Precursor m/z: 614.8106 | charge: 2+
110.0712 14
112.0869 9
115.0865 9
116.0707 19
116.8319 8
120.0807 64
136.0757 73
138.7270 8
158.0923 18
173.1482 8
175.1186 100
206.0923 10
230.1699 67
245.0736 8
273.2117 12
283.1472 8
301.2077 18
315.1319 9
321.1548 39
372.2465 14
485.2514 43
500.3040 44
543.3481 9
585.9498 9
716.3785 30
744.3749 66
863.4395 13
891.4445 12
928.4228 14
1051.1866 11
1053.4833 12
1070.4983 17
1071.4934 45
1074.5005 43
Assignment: [TMT6plex]-AAQDEFYR, probability 0.98
Formula: C52[13C]4H82N13[15N]O17 | Monoisotopic mass: 1227.6087 Da | Precursor mass error: -1.7 ppm | Backbone bonds with an ion: 6 of 7 | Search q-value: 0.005 | Stretches of unproven order: D4-E5
Peak assignments:
* 112.0869 = imm. R-17
* 120.0807 = imm. F
* 136.0757 = imm. Y
* 158.0923 = y1-17
* 175.1186 = y1
* 230.1699 = intact tag
* 273.2117 = a1
* 301.2077 = b1
* 315.1319 = AQD internal
* 321.1548 = y2-17
* 372.2465 = b2
* 485.2514 = y3
* 500.3040 = b3
* 716.3785 = a5
* 744.3749 = b5
* 891.4445 = b6
* 928.4228 = y7

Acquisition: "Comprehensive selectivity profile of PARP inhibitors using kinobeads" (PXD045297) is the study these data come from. Sample from Homo sapiens. Experimental condition: material: lysate mix of HEK293, K-562, HepG2 cells and placenta; method: kinobeads pull-down, TMT labelled. Proteins were cut into peptides with trypsin.